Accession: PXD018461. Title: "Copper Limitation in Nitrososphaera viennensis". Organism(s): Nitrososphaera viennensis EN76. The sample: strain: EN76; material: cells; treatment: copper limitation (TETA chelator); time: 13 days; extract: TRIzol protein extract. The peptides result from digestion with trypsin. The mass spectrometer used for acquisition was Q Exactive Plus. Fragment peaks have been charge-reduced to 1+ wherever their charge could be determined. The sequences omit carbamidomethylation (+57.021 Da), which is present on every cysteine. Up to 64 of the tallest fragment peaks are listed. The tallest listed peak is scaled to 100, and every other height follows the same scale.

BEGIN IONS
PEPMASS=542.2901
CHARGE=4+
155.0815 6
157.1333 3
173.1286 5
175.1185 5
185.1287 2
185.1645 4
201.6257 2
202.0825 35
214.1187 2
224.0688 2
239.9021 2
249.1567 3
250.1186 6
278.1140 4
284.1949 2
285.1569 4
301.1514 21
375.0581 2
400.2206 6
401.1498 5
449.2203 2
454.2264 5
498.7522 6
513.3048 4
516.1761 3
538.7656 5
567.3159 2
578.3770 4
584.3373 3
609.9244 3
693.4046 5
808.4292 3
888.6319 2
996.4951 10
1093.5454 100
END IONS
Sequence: SNVVIAVNYLPGMDDKKFR 99%
Modified residues: none
Calculated mass: 2165.1303 Da
Mass error: +0.5 ppm
Explained intensity: 88%
Bonds covered: 11 of 18
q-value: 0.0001
Source protein: Uncharacterized aminotransferase OR putativesoluble hydrogenase, small subunit (NVIE_011960, A0A060HFQ8)
Residues: 293-311
Order taken from the database: S1-N2, V7-L10, G12-M13, K16-F18
Peak assignments: 155.08 (internal-PG), 157.13 (internal-IA-CO), 175.12 (y1), 185.13 (internal-IA), 202.08 (b2), 214.12 (internal-NV), 250.12 (internal-NY-CO), 278.11 (internal-NY), 284.19 (internal-VIA), 285.16 (internal-AVN), 301.15 (b3), 400.22 (b4), 401.15 (internal-PGMD), 498.75 (y8²⁺), 513.30 (b5), 516.18 (internal-PGMDD), 538.77 (y9-NH3²⁺), 567.32 (b6-NH3), 578.38 (y4), 584.34 (b6), 693.40 (y5), 808.43 (y6), 996.50 (y8), 1093.55 (y9)